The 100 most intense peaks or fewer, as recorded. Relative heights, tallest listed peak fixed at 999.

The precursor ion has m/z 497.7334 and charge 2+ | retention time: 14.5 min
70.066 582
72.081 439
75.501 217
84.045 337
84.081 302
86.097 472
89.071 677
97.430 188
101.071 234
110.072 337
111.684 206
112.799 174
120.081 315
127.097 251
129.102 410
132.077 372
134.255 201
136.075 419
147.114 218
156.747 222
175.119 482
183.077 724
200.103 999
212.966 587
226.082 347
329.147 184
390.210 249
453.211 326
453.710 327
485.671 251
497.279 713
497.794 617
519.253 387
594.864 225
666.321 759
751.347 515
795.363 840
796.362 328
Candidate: AQEFEQSR
Match confidence: almost certain
Elemental formula: C41H63N13O16; Monoisotopic mass: 993.4516 Da; Precursor mass error: +0.7 ppm; Explained intensity: 42%; Bonds covered: 5 of 7; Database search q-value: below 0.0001; Protein: Stonin-1 (STON1, A0AAA9SE16); Residues: 524-531; Organism: Bos taurus; Neutral mass: 993.452 Da
Peak assignments:
ion	m/z
imm(E-H2O)	84.05
imm(Q)	101.07
imm(F)	120.08
y1	175.12
b2-NH3	183.08
b2	200.10
b3	329.15
y3	390.21
y7-H2O 2+	453.21
y7-H2O 2+ isotope	453.71
y4	519.25
y5	666.32
y6	795.36
y6 isotope	796.36

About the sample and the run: Species of origin: Bos taurus. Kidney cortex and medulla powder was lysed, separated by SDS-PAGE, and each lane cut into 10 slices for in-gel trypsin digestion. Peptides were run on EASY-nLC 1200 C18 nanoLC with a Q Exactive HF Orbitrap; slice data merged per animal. Sample details: strain: German Holstein; material: kidney cortex and medulla; medium: total mixed ration, 15% crude protein. The digest was prepared with trypsin. Instrument for these spectra: Q Exactive HF.